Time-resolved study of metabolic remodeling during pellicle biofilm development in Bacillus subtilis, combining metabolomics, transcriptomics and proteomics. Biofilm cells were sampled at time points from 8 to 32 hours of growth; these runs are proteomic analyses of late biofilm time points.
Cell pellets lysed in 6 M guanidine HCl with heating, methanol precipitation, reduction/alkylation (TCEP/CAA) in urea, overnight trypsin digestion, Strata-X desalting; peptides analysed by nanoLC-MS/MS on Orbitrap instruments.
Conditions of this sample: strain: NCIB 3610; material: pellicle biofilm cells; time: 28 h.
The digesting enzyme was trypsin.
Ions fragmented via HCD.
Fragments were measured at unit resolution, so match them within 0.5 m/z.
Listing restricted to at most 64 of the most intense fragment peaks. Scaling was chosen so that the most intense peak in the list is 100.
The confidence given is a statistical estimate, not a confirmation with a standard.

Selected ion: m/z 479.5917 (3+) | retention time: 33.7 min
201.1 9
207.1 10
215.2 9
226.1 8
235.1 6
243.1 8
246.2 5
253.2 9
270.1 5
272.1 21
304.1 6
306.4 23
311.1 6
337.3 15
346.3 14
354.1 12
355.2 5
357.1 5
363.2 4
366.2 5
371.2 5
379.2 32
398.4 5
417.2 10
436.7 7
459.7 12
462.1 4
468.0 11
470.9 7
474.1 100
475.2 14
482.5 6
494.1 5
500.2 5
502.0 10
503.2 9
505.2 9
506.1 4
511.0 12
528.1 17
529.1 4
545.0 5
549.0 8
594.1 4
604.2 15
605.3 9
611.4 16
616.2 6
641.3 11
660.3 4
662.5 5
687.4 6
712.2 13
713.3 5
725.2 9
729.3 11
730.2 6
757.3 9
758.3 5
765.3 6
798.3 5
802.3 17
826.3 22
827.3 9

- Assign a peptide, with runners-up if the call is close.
  #1 LREEIANHGLER, almost certain, 99%

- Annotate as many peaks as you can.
  b2 270.1; y2 304.1; y6++ 363.2; a3 371.2; y3 417.2; y4 474.1; y4 isotope 475.2; b4 528.1; b4 isotope 529.1; y5 611.4; b5 641.3; b6 712.2; b6 isotope 713.3; y6 725.2; b7 826.3; b7 isotope 827.3

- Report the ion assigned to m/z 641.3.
  Ion: b5. m/z: 641.3. Corresponds to the first 5 residues (LREEI), charge 1+.

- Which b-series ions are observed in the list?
  b2, b4, b5, b6 and b7.

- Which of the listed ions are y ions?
  y2, y3, y4, y5 and y6.